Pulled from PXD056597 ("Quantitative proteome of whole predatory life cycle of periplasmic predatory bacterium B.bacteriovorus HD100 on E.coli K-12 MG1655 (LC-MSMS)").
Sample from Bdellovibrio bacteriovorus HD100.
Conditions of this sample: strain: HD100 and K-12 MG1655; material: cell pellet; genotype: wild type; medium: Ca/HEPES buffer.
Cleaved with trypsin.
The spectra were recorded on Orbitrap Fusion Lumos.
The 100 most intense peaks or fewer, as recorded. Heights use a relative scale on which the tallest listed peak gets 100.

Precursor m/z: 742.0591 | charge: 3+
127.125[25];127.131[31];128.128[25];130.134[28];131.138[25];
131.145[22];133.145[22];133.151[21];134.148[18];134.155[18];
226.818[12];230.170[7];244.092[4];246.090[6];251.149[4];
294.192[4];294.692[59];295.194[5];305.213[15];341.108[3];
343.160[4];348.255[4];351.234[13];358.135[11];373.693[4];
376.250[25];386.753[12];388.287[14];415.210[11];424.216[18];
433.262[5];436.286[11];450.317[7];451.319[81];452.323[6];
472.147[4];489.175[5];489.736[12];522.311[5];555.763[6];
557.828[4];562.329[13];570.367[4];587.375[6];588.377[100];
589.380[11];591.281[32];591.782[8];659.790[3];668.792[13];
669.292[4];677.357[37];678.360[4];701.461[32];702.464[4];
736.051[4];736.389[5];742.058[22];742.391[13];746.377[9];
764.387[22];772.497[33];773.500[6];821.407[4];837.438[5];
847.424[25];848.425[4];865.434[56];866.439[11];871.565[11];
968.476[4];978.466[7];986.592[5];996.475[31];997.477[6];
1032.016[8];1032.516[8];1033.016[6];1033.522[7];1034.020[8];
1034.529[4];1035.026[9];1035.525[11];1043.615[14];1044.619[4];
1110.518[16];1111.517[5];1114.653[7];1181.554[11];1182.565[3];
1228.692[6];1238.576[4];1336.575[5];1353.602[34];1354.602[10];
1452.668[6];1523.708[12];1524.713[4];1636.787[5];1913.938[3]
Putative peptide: [TMTpro]-AWDSTMNAGDVALHK[TMTpro]
Match confidence: 0.99
Alternative assignments: none close
Mass error: -2.2 ppm
Bonds covered: 14 of 14
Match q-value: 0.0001
Source protein: Uncharacterized protein (Bd2212, Q6ML11)
Protein positions: 245-259
Taxon: Bdellovibrio bacteriovorus
Neutral mass: 2223.155 Da
Residues the ladder does not order: none
Assignments: 451.32 y1 +K[TMTpro]; 588.38 y2 +H; 294.69 y2²⁺; 701.46 y3 +L; 351.23 y3²⁺; 772.50 y4 +A; 386.75 y4²⁺; 871.57 y5 +V; 436.29 y5²⁺; 986.59 y6 +D; 1043.62 y7 +G; 522.31 y7²⁺; 1114.65 y8 +A; 557.83 y8²⁺; 1228.69 y9 +N; 376.25 b1 +[TMTpro]-A; 562.33 b2 +W; 677.36 b3 +D; 764.39 b4 +S; 865.43 b5 +T; 996.48 b6 +M; 1110.52 b7 +N; 1181.55 b8 +A; 1238.58 b9 +G; 1353.60 b10 +D; 1452.67 b11 +V; 1523.71 b12 +A; 1636.79 b13 +L; 570.37 y2-H2O; 746.38 b4-H2O; 847.42 b5-H2O; 978.47 b6-H2O; 1336.58 b10-NH3; 348.26 a1; 736.39 a4; 837.44 a5; 968.48 a6; 736.05 prec-H2O³⁺; 742.06 prec³⁺; 244.09 internal-AGD; 246.09 internal-MN; 251.15 internal-LH; 343.16 internal-AGDV; 358.14 internal-NAGD; 305.21 intact tag; 127.13 reporter ion; 127.13 reporter ion; 128.13 reporter ion; 130.13 reporter ion; 131.14 reporter ion; 131.15 reporter ion; 133.15 reporter ion; 133.15 reporter ion; 134.15 reporter ion; 134.16 reporter ion; 295.19 y2²⁺+i; 452.32 y1+i; 589.38 y2+i; 678.36 b3+i; 702.46 y3+i; 742.39 prec³⁺+i; 773.50 y4+i; 848.43 b5-H2O+i; 866.44 b5+i; 997.48 b6+i; 1044.62 y7+i; 1111.52 b7+i; 1182.57 b8+i; 1354.60 b10+i; 1524.71 b12+i